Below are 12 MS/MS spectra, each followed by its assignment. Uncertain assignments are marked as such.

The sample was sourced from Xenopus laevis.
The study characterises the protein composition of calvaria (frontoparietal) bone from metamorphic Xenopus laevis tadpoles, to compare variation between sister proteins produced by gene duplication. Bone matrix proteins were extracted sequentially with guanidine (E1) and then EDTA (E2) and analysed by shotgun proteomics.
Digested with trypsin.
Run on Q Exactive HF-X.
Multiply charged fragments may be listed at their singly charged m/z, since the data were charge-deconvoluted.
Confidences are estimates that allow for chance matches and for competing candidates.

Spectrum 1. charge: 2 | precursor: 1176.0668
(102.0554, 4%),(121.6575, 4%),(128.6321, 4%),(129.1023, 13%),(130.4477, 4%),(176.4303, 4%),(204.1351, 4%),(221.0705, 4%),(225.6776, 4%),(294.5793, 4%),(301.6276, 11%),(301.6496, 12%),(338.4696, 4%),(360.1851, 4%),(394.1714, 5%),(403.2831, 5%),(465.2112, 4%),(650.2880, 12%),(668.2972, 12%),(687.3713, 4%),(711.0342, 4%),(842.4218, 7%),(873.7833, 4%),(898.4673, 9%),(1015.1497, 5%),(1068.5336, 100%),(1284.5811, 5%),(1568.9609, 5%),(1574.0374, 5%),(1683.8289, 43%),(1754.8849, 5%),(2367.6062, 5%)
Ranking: {"GEQGPAGAP[+15.9949]GFQGLP[+15.9949]GPGGP[+15.9949]AGELGK": "doubtful, 25%", "GEQGPAGAP[+15.9949]GFQGLP[+15.9949]GP[+15.9949]GGPAGELGK": "doubtful, 10%", "another sequence or form": "leaning, 65%"}
Ions assigned for the first candidate:
ion	m/z
Imm-E	102.0554
y1-H2O	129.1023
y2	204.1351
b8-H2O	650.2880
b8	668.2972
y7	687.3713
y18(2+)	842.4218
y10	898.4673
y12	1068.5336
y18	1683.8289
y19	1754.8849

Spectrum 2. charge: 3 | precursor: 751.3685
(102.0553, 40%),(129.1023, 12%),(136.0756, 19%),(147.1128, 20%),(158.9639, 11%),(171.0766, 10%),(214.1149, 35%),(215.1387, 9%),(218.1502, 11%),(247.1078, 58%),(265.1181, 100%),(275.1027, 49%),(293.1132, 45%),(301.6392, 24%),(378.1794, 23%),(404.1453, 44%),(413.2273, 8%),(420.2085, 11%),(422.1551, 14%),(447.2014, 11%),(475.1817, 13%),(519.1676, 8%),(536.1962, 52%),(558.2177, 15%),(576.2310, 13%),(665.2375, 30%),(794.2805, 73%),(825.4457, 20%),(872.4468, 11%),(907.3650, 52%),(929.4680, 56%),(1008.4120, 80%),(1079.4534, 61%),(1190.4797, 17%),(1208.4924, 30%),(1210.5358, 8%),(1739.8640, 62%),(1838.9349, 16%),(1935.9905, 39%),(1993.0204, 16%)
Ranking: {"GDSGPVGRP[+15.9949]GEQGIGGPQGLSGEK": "doubtful, 30%", "another sequence or form": "leaning, 70%"}
Ions assigned:
ion	m/z
Imm-E	102.0553
y1-H2O	129.1023
y1	147.1128
y4	420.2085
y9	872.4468
y10	929.4680
b13	1210.5358
y18	1739.8640
y19	1838.9349
y20	1935.9905
y21	1993.0204

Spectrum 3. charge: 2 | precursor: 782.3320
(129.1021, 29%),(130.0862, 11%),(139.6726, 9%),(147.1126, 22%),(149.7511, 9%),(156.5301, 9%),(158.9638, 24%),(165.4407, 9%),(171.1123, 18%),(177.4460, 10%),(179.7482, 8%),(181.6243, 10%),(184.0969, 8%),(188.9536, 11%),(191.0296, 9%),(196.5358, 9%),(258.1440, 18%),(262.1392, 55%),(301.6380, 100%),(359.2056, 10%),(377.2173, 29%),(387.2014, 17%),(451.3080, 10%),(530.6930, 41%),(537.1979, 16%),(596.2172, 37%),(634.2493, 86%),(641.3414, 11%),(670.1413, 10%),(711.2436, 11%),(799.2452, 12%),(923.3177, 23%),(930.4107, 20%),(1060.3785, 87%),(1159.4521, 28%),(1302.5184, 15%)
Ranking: {"LGSFVHC[+57.0215]EPC[+57.0215]DDK": "confident, 99%"}
Order taken from the database: L1-G2, C7-E8, C10-D11
Ions assigned:
ion	m/z
y1-H2O	129.1021
y1-NH3	130.0862
y1	147.1126
b2	171.1123
b3	258.1440
y2	262.1392
b4-H2O	387.2014
y8(2+)	530.6930
y4	537.1979
y5	634.2493
b6	641.3414
y7	923.3177
b8	930.4107
y8	1060.3785
y9	1159.4521
b11	1302.5184

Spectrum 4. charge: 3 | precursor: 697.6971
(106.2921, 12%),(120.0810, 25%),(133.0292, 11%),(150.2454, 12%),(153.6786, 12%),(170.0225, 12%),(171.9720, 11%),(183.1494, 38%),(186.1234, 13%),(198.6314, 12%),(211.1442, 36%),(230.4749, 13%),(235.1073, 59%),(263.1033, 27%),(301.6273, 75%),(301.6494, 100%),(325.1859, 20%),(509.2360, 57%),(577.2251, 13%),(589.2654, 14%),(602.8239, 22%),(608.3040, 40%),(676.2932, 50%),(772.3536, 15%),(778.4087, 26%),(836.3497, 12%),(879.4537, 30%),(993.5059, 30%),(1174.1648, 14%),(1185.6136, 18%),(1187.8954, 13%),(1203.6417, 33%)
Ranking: {"DFAENVLVPLNTGIVSGW[+31.9898]K": "fairly confident, 85%", "another sequence or form": "doubtful, 15%"}
Protein's organism: Xenopus laevis
Order taken from the database: D1-F2, A3-N5, L7-V8, P9-L10, G13-I14, S16-K19
Ions assigned:
ion	m/z
Imm-F	120.0810
internal PL-CO	183.1494
internal PL	211.1442
a2	235.1073
b2	263.1033
internal PLN	325.1859
y4	509.2360
b5	577.2251
y5	608.3040
b6	676.2932
b7-NH3	772.3536
y7	778.4087
y8	879.4537
y9	993.5059
y11	1203.6417

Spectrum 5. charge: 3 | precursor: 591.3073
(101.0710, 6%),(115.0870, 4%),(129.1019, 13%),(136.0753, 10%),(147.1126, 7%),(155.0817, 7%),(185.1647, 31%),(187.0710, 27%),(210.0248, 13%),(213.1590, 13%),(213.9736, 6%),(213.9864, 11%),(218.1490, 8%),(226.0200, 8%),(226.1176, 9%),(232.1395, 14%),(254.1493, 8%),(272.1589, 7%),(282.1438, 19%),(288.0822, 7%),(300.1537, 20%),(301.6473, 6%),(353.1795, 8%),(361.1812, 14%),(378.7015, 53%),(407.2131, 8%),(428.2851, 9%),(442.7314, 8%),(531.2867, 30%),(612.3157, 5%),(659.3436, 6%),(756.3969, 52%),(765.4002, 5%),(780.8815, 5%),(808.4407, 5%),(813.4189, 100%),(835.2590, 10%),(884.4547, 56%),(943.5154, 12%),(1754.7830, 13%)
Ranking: unidentified

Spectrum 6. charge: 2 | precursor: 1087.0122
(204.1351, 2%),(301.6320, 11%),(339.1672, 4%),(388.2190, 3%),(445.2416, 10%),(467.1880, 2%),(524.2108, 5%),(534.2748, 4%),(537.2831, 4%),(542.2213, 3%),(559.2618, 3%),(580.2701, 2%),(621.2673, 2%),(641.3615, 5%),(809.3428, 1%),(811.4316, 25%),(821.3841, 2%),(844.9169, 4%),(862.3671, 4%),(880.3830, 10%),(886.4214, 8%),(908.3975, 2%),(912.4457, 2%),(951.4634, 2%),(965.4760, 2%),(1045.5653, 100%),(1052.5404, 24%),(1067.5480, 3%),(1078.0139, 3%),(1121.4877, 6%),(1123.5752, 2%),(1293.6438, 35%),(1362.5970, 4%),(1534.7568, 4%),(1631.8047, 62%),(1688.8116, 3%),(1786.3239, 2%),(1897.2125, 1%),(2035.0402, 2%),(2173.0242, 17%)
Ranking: {"GEGGP[+15.9949]AGPP[+15.9949]GAP[+15.9949]GAP[+15.9949]GAP[+15.9949]GPVGP[+15.9949]AGK": "leaning, 70%", "another sequence or form": "doubtful, 30%"}
Ions assigned:
ion	m/z
y2	204.1351
internal P[+15.9949]AGP	339.1672
y4	388.2190
y5	445.2416
b6-H2O	467.1880
b7-H2O	524.2108
b7	542.2213
b8-H2O	621.2673
y7	641.3615
b10	809.3428
y9	811.4316
y20(2+)	844.9169
b11-H2O	862.3671
b11	880.3830
y23(2+)	965.4760
y12	1052.5404
prec-H2O(2+)	1078.0139
b14	1121.4877
y13	1123.5752
y15	1293.6438
b17	1362.5970
y18	1534.7568
y19	1631.8047
y20	1688.8116
prec	2173.0242

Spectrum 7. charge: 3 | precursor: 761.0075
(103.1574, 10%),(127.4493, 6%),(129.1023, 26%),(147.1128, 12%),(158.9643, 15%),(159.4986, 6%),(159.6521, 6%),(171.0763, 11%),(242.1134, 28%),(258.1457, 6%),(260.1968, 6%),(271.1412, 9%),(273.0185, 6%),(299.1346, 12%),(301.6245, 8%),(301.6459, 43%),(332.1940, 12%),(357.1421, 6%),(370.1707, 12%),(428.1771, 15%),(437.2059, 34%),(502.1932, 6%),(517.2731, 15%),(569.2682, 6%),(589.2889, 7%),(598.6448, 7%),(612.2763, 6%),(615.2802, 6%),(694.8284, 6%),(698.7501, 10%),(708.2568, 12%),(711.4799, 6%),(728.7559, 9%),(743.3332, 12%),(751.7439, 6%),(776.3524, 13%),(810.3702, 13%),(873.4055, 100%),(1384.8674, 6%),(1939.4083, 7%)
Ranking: {"GEP[+15.9949]GAP[+15.9949]GQAGAAGPSGNPGSDGQAGGK": "doubtful, 35%", "another sequence or form": "leaning, 65%"}
Ions assigned:
ion	m/z
y1-H2O	129.1023
y1	147.1128
internal P[+15.9949]GA	242.1134
internal AGAA	271.1412
internal P[+15.9949]GQ	299.1346
y4	332.1940
b4	357.1421
internal AP[+15.9949]GQ	370.1707
b5	428.1771
y10(2+)	437.2059
y6	517.2731
y9	776.3524
y10	873.4055

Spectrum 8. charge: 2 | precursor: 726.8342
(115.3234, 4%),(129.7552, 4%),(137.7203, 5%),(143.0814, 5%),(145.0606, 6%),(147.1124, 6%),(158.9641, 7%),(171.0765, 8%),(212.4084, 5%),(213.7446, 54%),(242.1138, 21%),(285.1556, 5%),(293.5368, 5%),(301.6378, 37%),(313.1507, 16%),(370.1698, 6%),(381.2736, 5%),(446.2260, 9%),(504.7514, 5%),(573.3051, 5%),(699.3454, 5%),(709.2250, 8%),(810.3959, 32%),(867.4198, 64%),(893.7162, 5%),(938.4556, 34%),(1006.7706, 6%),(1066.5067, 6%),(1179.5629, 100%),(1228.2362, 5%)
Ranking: {"SGEP[+15.9949]GAAGPP[+15.9949]GPP[+15.9949]GEK": "leaning, 65%", "another sequence or form": "doubtful, 35%"}
Ions assigned:
ion	m/z
internal AA	143.0814
b2	145.0606
y1	147.1124
internal P[+15.9949]G	171.0765
internal P[+15.9949]GA	242.1138
internal P[+15.9949]GAA	313.1507
internal P[+15.9949]GAAG	370.1698
y4	446.2260
y8	810.3959
y9	867.4198
y10	938.4556
y12	1066.5067
y13	1179.5629

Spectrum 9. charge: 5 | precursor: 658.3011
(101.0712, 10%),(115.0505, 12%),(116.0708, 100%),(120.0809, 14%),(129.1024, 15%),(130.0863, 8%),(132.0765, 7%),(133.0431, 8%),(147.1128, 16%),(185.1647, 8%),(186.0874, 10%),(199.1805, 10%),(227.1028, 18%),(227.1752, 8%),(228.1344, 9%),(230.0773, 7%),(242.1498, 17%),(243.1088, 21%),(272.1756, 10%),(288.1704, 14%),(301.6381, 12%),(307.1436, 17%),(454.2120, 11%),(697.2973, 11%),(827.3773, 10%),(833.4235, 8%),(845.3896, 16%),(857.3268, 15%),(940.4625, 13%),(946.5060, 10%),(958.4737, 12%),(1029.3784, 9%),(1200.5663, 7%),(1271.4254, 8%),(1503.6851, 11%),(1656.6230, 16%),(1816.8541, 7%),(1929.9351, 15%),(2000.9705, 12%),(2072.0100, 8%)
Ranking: {"IVDC[+57.0215]DSPEANDAALEALHYIN[-17.0265]TNHHHGYK": "doubtful, 20%", "IVDC[+57.0215]DSPEANDAALEALHYINTN[-17.0265]HHHGYK": "doubtful, 20%", "another sequence or form": "tentative, 60%"}
Ions assigned for the first candidate:
ion	m/z
y1-H2O	129.1024
y1-NH3	130.0863
Imm-C(cam)	133.0431
y1	147.1128
a2	185.1647
y12	1503.6851
y15	1816.8541
y16	1929.9351
y17	2000.9705
y18	2072.0100

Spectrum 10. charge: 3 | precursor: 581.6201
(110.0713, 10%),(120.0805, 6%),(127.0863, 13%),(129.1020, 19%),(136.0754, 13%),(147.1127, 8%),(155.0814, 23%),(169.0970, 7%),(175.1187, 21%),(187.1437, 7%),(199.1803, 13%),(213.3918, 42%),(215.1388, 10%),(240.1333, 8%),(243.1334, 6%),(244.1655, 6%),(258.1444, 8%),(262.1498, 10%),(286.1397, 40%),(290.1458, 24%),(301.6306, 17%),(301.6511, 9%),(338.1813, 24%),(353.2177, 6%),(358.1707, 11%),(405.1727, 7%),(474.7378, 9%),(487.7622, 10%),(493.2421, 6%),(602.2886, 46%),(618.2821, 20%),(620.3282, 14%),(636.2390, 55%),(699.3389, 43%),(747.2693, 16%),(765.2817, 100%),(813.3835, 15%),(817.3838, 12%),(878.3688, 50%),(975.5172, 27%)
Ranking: {"GPPGPSGPP[+15.9949]GLGGPPGESGR": "doubtful, 30%", "GPP[+15.9949]GPSGPPGLGGPPGESGR": "doubtful, 10%", "another sequence or form": "tentative, 60%"}
Ions assigned for the first candidate:
ion	m/z
a2	127.0863
b2	155.0814
y1	175.1187
y6(2+)	301.6511
b6	493.2421
y6	602.2886
y7	699.3389
y9	813.3835
b10	817.3838

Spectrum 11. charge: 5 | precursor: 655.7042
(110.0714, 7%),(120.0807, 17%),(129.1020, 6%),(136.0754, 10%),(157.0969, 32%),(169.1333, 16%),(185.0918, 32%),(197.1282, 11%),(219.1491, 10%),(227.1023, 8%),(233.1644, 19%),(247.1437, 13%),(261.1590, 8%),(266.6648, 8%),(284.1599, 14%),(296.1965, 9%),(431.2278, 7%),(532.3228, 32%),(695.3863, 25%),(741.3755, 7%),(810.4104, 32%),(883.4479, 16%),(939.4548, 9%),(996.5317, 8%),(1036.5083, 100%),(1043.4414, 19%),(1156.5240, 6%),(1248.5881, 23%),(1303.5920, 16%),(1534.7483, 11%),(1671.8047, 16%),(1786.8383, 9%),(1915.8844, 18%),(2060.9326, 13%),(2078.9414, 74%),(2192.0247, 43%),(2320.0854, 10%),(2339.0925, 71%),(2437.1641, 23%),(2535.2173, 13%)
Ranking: unassigned

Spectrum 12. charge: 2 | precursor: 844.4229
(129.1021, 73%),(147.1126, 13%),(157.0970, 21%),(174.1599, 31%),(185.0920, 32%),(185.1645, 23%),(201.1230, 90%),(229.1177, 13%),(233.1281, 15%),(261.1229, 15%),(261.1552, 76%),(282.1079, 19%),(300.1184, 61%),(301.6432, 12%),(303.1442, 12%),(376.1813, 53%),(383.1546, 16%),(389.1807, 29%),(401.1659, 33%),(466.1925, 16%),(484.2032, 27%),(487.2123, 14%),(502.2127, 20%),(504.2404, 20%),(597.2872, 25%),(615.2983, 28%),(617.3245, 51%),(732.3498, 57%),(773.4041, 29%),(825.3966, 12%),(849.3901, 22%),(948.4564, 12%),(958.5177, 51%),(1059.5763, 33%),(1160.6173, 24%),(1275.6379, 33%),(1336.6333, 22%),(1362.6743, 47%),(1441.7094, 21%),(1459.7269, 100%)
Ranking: {"DIPSDTTLLDLQN[+0.9840]NK": "fairly confident, 90%", "DIPSDTTLLDLQNN[+0.9840]K": "doubtful, 5%"}
Order taken from the database: D1-I2
Ions assigned for the first candidate:
ion	m/z
y1-H2O	129.1021
y1	147.1126
internal PS-CO	157.0970
internal PS	185.0920
a2	201.1230
b2	229.1177
y2	261.1552
internal PSD-H2O	282.1079
internal PSD	300.1184
y3	376.1813
internal PSDT	401.1659
y4-NH3	487.2123
internal PSDTT	502.2127
y4	504.2404
internal PSDTTL	615.2983
y5	617.3245
y6	732.3498
b8-H2O	825.3966
y8	958.5177
y9	1059.5763
y10	1160.6173
y11	1275.6379
y12	1362.6743
y13-H2O	1441.7094
y13	1459.7269